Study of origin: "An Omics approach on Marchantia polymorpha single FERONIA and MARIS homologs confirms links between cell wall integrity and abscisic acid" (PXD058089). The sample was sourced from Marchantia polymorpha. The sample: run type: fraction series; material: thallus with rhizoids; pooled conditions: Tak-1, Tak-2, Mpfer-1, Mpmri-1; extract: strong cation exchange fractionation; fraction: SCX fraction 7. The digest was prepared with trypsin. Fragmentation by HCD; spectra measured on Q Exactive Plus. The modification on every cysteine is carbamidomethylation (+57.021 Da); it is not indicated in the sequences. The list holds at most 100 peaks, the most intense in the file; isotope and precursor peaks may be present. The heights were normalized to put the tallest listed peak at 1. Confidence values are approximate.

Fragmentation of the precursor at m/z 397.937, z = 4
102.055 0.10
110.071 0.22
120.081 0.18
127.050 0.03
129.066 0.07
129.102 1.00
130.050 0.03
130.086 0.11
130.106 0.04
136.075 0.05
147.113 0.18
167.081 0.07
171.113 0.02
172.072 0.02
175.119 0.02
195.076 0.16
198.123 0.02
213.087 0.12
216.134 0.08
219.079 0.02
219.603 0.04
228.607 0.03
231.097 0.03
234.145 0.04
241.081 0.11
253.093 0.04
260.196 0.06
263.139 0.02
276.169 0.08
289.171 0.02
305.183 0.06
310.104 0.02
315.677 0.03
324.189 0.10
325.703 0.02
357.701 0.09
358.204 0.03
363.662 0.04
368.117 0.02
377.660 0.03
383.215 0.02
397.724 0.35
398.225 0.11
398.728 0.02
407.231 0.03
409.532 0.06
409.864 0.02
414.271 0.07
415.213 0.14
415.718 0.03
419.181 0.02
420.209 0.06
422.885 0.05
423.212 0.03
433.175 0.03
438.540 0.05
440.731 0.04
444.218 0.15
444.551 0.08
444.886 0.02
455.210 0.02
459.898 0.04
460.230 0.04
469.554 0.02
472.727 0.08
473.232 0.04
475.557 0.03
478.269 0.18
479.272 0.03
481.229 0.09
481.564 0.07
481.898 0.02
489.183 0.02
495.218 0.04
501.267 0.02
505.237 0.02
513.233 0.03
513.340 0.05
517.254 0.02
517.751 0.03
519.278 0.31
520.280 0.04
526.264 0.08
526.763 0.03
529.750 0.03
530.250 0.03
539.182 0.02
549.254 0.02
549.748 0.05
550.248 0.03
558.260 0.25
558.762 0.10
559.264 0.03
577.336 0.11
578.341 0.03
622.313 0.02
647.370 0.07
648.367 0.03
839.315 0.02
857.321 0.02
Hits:
- EESKGNDDHVAM(+15.99)IK (99%)
PTMs: oxidation on M12
Cleavages seen: 12 of 13
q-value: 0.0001
From protein: 14-3-3 domain-containing protein (AXG93_1130s1190, A0A176VJA6)
Observed mass: 1587.719 Da
Residues whose order the peaks leave open: none
Annotated peaks: {"147.11": "y1", "260.20": "y2", "407.23": "y3", "478.27": "y4", "577.34": "y5", "289.17": "y5 2+", "357.70": "y6 2+", "415.21": "y7 2+", "472.73": "y8 2+", "529.75": "y9 2+", "558.26": "y10 2+", "622.31": "y11 2+", "444.22": "y12 3+", "129.10": "y1-H2O", "130.09": "y1-NH3", "414.27": "y4-CH4SO", "513.34": "y5-CH4SO", "325.70": "y6-CH4SO 2+", "383.22": "y7-CH4SO 2+", "440.73": "y8-CH4SO 2+", "526.26": "y10-CH4SO 2+", "549.25": "y10-H2O 2+", "549.75": "y10-NH3 2+", "241.08": "b2-H2O", "228.61": "b4-H2O 2+", "513.23": "b5-H2O", "857.32": "b8-H2O", "102.06": "a1", "231.10": "a2", "368.12": "int. DDH", "110.07": "H immonium", "130.11": "y1-H2O isotope", "358.20": "y6 2+ isotope", "415.72": "y7 2+ isotope", "444.55": "y12 3+ isotope", "444.89": "y12 3+ 2nd isotope", "473.23": "y8 2+ isotope", "479.27": "y4 isotope", "526.76": "y10-CH4SO 2+ isotope", "530.25": "y9 2+ isotope", "550.25": "y10-NH3 2+ isotope", "558.76": "y10 2+ isotope", "559.26": "y10 2+ 2nd isotope", "578.34": "y5 isotope"}